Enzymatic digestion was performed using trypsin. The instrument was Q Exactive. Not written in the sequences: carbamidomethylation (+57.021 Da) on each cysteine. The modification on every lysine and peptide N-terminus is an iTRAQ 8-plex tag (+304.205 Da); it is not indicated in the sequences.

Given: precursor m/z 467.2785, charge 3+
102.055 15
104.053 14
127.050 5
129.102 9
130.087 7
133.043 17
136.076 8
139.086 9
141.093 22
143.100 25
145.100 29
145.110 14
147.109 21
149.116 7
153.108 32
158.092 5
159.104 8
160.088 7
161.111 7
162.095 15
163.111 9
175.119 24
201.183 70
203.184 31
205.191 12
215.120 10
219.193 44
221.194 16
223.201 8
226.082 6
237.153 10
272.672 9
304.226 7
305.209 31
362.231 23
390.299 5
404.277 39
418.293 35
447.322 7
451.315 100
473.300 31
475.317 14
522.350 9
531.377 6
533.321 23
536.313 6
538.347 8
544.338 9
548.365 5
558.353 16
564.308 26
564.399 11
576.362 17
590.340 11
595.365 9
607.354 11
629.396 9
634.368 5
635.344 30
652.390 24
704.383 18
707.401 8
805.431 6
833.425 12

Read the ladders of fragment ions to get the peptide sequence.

From precursor m/z 467.2785 and charge 3+, the neutral mass comes to 1398.814 Da.

Take water plus a proton (19.018) as the start and read the y series from the C-terminus:
y1 451.315: +432.297 = K(+304.21)
y2 538.347: +87.032 = S
y3 595.365: +57.018 = G
y4 652.390: +57.025 = G
What is left from the last y ion to MH+: 747.43 = a stretch that the mass alone does not identify

Here is the b series, read from the N-terminus and starting from a proton (1.007):
b1 404.277: +403.270 = V with the terminal +304.21
b2 564.308: +160.031 = C(+57.02)
b3 635.344: +71.036 = A

Across the two ladders, b 635.344 to the complement of y 652.390: 113.09 = L/I

So the match is VCALGGSK, and its mass works out to 1398.811 Da. Caveat: nothing in these steps tells L from I.

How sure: very strong
Annotation:
451.315 y1
538.347 y2
595.365 y3
652.390 y4
404.277 b1
564.308 b2
635.344 b3
536.313 a2
607.354 a3
133.043 immonium C(cam)
305.209 tag ion